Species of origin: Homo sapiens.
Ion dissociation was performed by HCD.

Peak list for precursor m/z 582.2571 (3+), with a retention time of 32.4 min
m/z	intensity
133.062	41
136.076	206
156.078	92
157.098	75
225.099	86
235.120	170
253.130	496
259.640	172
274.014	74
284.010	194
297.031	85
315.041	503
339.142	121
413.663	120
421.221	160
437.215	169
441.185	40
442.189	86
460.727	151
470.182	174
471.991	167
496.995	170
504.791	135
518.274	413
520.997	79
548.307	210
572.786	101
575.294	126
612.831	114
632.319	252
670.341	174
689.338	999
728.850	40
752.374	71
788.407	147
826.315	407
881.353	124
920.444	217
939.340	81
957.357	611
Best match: SHNMPSDGMVGGGPPAPH - almost certain, 99%
Mods: none
Theoretical neutral mass: 1743.7457 Da
Cleavages seen: 12 of 17
Protein: Protein SSXT (SS18, Q15532)
Observed mass: 1743.749 Da
Order not shown by the fragments: S1-H2, P5-G8, P15-A16
Peaks accounted for: {"156.078": "y1", "253.130": "y2", "421.221": "y4", "518.274": "y5", "259.640": "y5++", "575.294": "y6", "632.319": "y7", "689.338": "y8", "788.407": "y9", "225.099": "b2", "339.142": "b3", "470.182": "b4", "826.315": "b8", "413.663": "b8++", "957.357": "b9", "235.120": "y2-H2O", "939.340": "b9-H2O", "442.189": "a4", "157.098": "int. VG"}